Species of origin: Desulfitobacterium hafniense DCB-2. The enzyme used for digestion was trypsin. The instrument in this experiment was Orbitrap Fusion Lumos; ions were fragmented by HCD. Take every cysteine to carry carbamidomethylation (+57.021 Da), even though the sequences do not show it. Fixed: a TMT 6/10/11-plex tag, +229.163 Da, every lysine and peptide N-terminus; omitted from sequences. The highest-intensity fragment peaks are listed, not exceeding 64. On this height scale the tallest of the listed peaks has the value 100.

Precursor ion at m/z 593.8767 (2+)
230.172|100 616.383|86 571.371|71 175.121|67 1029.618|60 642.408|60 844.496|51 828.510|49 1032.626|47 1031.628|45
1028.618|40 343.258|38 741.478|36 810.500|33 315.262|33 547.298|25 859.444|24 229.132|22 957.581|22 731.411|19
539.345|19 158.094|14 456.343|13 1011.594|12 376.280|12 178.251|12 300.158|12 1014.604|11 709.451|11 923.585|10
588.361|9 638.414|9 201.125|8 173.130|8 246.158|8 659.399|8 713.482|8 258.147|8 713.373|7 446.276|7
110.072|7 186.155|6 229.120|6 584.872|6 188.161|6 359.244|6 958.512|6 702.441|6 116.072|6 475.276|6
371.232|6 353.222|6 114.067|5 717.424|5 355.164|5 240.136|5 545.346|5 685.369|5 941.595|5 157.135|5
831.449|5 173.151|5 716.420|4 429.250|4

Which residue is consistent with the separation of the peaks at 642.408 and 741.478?
The spacing comes out at 99.070. That corresponds to valine (V), residue mass 99.068.

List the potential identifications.
IIDAVSIAR [99%]

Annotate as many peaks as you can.
158.094 = y1-NH3, 173.130 = SI-CO internal, 175.121 = y1, 201.125 = SI internal, 229.120 = ID internal, 229.132 = y2-NH3, 230.172 = tag ion, 240.136 = AVS-H2O internal, 246.158 = y2, 258.147 = AVS internal, 300.158 = IDA internal, 315.262 = a1, 343.258 = b1, 359.244 = y3, 371.232 = AVSI internal, 429.250 = y4-NH3, 446.276 = y4, 456.343 = b2, 545.346 = y5, 571.371 = b3, 584.872 = parent-H2O(2+), 616.383 = y6, 642.408 = b4, 713.482 = a5, 731.411 = y7, 741.478 = b5, 810.500 = b6-H2O, 828.510 = b6, 844.496 = y8, 923.585 = b7-H2O, 941.595 = b7

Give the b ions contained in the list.
b1, b2, b3, b4, b5, b6 and b7.

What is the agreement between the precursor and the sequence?
theoretical_mz=593.8715; error=+8.8 ppm.